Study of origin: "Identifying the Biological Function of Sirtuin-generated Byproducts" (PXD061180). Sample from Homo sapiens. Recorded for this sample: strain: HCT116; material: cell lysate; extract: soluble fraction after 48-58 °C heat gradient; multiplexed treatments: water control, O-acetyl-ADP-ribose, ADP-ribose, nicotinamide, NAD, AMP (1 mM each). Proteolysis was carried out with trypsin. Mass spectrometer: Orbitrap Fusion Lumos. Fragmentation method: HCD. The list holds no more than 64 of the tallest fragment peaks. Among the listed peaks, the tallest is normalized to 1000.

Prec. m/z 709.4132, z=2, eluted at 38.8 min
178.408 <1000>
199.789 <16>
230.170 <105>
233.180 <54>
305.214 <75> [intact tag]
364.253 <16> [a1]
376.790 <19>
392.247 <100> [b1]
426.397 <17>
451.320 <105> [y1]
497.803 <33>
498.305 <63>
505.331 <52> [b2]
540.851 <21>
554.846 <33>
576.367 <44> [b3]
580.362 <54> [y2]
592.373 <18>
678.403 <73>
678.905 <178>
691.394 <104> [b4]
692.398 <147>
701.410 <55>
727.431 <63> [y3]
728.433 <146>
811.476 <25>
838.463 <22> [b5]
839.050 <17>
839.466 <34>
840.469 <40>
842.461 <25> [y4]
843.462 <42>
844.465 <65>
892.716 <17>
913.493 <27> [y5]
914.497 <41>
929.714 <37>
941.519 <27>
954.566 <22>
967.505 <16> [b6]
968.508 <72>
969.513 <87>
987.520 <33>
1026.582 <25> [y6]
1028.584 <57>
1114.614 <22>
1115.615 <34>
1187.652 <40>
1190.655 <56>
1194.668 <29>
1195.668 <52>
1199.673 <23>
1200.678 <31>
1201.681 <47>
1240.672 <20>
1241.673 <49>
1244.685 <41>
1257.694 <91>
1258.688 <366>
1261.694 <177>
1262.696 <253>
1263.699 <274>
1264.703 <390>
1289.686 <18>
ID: [+304.2071]-SLADFEK[+304.2071]
Match probability: 0.90
Not ruled out: none
Formula: C52[13C]14H106N10[15N]4O19
Calculated mass: 1416.8110 Da
Precursor error: +0.6 ppm
Share of listed intensity explained: 14%
Backbone bonds with an ion: 6 of 6
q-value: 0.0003
Organism: Homo sapiens
Order not fixed by the main ion series: none